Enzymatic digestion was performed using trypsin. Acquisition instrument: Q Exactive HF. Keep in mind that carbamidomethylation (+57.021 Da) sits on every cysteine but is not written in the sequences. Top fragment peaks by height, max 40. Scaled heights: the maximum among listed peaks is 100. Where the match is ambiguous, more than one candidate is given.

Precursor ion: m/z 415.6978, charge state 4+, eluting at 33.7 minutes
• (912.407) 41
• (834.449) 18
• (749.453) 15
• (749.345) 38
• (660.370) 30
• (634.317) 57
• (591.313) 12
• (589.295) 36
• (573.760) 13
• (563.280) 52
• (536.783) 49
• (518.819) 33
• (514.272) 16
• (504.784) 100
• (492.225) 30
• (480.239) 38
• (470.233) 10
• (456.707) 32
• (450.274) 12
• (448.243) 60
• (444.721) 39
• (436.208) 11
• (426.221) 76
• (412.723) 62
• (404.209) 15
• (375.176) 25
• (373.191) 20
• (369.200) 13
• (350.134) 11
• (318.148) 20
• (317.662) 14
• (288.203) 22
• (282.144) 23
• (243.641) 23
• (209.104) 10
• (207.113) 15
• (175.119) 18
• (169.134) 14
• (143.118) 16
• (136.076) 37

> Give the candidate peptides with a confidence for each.
LGM[Oxidation]PVYAYDAHGHGR
How sure: high

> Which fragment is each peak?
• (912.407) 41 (y8)
• (834.449) 18 (?)
• (749.453) 15 (?)
• (749.345) 38 (y7)
• (660.370) 30 (?)
• (634.317) 57 (y6)
• (591.313) 12 (?)
• (589.295) 36 (?)
• (573.760) 13 (y10^2)
• (563.280) 52 (y5)
• (536.783) 49 (?)
• (518.819) 33 (?)
• (514.272) 16 (b5)
• (504.784) 100 (?)
• (492.225) 30 (y9^2)
• (480.239) 38 (?)
• (470.233) 10 (?)
• (456.707) 32 (y8^2)
• (450.274) 12 (b5-CH4SO)
• (448.243) 60 (?)
• (444.721) 39 (?)
• (436.208) 11 (?)
• (426.221) 76 (y4)
• (412.723) 62 (?)
• (404.209) 15 (?)
• (375.176) 25 (y7^2)
• (373.191) 20 (?)
• (369.200) 13 (y3)
• (350.134) 11 (int(AYD))
• (318.148) 20 (b3)
• (317.662) 14 (y6^2)
• (288.203) 22 (?)
• (282.144) 23 (y5^2)
• (243.641) 23 (?)
• (209.104) 10 (int(AH))
• (207.113) 15 (?)
• (175.119) 18 (y1)
• (169.134) 14 (?)
• (143.118) 16 (a2)
• (136.076) 37 (Imm-Y)

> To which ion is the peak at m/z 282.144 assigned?
Ion: y5^2. m/z: 282.144. Corresponds to the last 5 residues (HGHGR), charge 2+.